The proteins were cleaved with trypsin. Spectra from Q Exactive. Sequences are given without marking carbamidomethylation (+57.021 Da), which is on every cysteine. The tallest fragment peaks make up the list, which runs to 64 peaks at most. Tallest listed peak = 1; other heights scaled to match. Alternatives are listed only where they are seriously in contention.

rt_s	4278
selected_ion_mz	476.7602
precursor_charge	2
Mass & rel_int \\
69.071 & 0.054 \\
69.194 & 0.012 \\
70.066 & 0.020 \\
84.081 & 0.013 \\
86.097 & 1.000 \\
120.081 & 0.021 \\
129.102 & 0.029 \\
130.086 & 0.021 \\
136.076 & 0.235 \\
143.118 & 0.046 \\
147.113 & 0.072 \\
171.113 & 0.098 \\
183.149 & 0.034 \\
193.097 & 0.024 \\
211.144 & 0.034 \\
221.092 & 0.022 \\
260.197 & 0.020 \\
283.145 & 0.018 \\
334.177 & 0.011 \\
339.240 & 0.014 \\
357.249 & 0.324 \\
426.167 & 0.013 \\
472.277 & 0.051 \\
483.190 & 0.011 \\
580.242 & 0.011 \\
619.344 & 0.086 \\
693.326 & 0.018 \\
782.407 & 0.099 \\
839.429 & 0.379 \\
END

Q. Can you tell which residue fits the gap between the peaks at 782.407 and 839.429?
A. The distance between the peaks is 57.022, which fits the residue mass of glycine (G), 57.021.

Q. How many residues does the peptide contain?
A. Peptide length = 8 residues.

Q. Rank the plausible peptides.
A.
1. IGYFDPLK | high

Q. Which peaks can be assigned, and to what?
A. imm(P) 70.07; imm(K-NH3) 84.08; imm(L/I) 86.10; imm(F) 120.08; y1-H2O 129.10; y1-NH3 130.09; imm(Y) 136.08; a2 143.12; y1 147.11; b2 171.11; internal PL-CO 183.15; internal GY-CO 193.10; internal PL 211.14; internal GY 221.09; y2 260.20; b3 334.18; y3-H2O 339.24; y3 357.25; internal YFD 426.17; y4 472.28; internal GYFD 483.19; y5 619.34; b6 693.33; y6 782.41; y7 839.43

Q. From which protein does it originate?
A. Small ribosomal subunit protein bS16 (rpsP, A0A3G8M7C3, Methylocystis rosea), residues 37 to 44.